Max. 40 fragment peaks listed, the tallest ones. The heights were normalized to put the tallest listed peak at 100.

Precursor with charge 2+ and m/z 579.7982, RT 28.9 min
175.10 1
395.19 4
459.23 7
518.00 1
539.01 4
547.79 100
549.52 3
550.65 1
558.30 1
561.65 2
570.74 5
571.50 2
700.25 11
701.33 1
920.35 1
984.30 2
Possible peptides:
1. [TMT6plex]-GANLDM[Oxidation]HR, very likely
Modifications: a TMT 6/10/11-plex tag on the N-terminus and oxidation on M6
Calculated mass: 1157.5814 Da
Precursor mass error: +0.4 ppm
Bonds covered: 2 of 7
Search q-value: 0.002
Order not fixed by the main ion series: G1-D5, M6-H7
Peak assignments: {"y1": 175.10, "y3": 459.23, "b5": 700.25, "b7": 984.30, "p-H2O^2": 570.74, "b5 iso1": 701.33}

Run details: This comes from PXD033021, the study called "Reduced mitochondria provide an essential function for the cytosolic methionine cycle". This one is from Paratrimastix pyriformis. The peptides result from digestion with trypsin. Acquisition: CID on Orbitrap Fusion. Expect fragment mass errors of up to 0.5 m/z.